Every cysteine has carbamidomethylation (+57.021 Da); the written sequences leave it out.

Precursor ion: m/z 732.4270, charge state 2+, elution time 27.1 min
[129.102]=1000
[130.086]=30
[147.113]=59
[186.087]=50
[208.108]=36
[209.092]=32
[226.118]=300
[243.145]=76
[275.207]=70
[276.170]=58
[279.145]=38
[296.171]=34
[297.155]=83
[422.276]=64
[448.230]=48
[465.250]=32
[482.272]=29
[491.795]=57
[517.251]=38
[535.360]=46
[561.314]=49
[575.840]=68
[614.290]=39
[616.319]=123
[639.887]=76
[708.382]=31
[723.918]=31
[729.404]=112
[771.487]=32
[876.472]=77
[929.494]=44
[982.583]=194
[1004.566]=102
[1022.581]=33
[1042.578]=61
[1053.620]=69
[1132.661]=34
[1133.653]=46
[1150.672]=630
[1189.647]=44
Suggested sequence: ANKPAPNHVIFKK 0.99
Modified residues: none; Monoisotopic mass: 1462.8409 Da; Explained intensity: 80%; Backbone bonds with an ion: 9 of 12; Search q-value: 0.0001; From protein: S-arrestin (SAG, P08168); Location: 3-15; Species: Bos taurus; Measured neutral mass: 1462.839 Da
Interpreted peaks:
m/z 129.102: y1-H2O
m/z 1150.672: y10
m/z 982.583: y8
m/z 616.319: internal PAPNHV
m/z 297.155: b3-NH3
m/z 243.145: internal NK
m/z 639.887: y11++
m/z 275.207: y2
m/z 1053.620: y9
m/z 575.840: y10++
m/z 422.276: y3
m/z 1042.578: b10
m/z 147.113: y1
m/z 276.170: internal FK
m/z 491.795: y8++
m/z 186.087: b2
m/z 561.314: b6-H2O
m/z 448.230: internal PNHV
m/z 1133.653: y10-NH3
m/z 535.360: y4
m/z 1189.647: b11
m/z 929.494: b9
m/z 517.251: internal PAPNH
m/z 296.171: b3-H2O
m/z 771.487: y6
m/z 465.250: b9++
m/z 708.382: internal PNHVIF
m/z 723.918: prec-NH3++
m/z 130.086: y1-NH3
m/z 482.272: b5

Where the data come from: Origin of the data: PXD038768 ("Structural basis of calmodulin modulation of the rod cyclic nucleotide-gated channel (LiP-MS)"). Source species: Bos taurus. Limited proteolysis coupled to mass spectrometry (LiP-MS) was used to map structural changes in the rod cyclic nucleotide-gated channel when it binds calmodulin, directly in native bovine rod outer segment membranes. Membrane suspensions were incubated with increasing amounts of calmodulin (0-3 ug) and briefly digested with proteinase K (LiP), or mock-treated with water as trypsin-only controls, in quadruplicates. Sample details: material: rod outer segment membranes. enzyme=trypsin. Data were collected with HCD fragmentation on Orbitrap Exploris 480.